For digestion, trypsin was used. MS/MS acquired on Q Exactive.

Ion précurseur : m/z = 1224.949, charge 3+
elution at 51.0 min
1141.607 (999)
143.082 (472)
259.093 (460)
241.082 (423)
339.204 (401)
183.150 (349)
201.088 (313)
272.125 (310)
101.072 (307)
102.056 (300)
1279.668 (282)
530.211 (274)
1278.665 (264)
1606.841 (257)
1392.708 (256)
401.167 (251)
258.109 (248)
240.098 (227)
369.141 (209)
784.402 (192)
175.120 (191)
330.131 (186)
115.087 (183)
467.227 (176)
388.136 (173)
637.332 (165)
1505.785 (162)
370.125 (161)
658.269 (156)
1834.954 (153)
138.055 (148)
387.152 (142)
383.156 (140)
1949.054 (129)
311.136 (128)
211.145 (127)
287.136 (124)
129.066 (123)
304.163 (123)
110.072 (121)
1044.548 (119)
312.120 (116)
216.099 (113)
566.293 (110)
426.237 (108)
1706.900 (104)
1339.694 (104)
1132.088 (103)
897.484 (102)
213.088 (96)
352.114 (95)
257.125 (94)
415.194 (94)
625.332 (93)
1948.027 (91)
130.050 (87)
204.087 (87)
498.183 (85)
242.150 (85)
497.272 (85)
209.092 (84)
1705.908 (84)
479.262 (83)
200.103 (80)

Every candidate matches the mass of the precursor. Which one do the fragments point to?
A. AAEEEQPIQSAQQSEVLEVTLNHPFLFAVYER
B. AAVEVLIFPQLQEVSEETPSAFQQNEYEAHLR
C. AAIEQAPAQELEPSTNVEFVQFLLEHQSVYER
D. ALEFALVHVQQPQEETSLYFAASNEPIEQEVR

A, that is, AAEEEQPIQSAQQSEVLEVTLNHPFLFAVYER. The b and y ion matches total 22 for A, 4 for B, 6 for C and 1 for D.

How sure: near certain, 99%
Fragment annotation: imm. Q (101.07), imm. E (102.06), imm. H (110.07), a2 (115.09), b2 (143.08), y1 (175.12), int. PI-CO (183.15), int. AQ (200.10), int. AE (201.09), int. PI (211.15), int. QS (216.10), int. EQ-H2O (240.10), int. EE-H2O (241.08), int. IQ (242.15), int. QQ (257.13), int. EQ (258.11), int. EE (259.09), b3 (272.13), y2-NH3 (287.14), y2 (304.16), int. AEE-H2O (312.12), int. AEE (330.13), int. QPI (339.20), int. EEQ-H2O (369.14), int. EEE-H2O (370.13), b4-H2O (383.16), int. EEQ (387.15), int. EEE (388.14), b4 (401.17), int. QSAQ (415.19), int. PIQS (426.24), y3 (467.23), int. PIQSA (497.27), b5 (530.21), y4 (566.29), int. PIQSAQ (625.33), y5 (637.33), b6 (658.27), y6 (784.40), y7 (897.48), y8 (1044.55), y19++ (1132.09), y9 (1141.61), y10 (1278.67), y10 isotope (1279.67), y11 (1392.71), y12 (1505.79), y13 (1606.84), y14 (1705.91), y14 isotope (1706.90), y15 (1834.95), y16 (1948.03)